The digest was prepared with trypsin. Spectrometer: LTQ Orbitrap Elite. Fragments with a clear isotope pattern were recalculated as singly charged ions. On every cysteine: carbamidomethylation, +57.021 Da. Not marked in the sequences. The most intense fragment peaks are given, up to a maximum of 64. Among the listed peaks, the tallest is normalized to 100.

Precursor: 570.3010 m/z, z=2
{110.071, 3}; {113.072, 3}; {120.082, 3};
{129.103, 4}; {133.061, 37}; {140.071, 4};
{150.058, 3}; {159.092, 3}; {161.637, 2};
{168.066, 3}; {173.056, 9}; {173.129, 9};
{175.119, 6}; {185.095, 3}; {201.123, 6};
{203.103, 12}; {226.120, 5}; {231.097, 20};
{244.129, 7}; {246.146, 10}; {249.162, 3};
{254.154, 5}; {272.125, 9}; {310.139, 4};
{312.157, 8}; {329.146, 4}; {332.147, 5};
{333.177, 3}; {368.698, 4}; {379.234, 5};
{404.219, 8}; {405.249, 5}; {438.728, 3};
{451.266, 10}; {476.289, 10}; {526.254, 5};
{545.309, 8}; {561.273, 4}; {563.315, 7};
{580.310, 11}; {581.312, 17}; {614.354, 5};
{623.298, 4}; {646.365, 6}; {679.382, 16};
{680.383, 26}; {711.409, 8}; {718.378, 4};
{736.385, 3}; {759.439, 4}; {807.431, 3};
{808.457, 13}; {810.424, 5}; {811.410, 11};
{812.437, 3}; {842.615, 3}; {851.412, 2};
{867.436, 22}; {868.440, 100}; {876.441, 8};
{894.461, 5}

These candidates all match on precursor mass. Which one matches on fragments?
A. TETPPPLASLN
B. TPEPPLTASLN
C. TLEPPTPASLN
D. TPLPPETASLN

A: TETPPPLASLN. Matching b and y ions: 14 for A, 8 for B, 7 for C and 7 for D.

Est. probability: 99%
Identified fragments: y1 (133.061); a2 (203.103); b2 (231.097); y2 (246.146); b3 (332.147); y3 (333.177); int. PPLA (379.234); y4 (404.219); int. PPPL (405.249); int. PPPLA (476.289); b5 (526.254); y6 (614.354); b6 (623.298); y7 (711.409); b7-H2O (718.378); b7 (736.385); b8 (807.431); y8 (808.457); b9-H2O (876.441); b9 (894.461)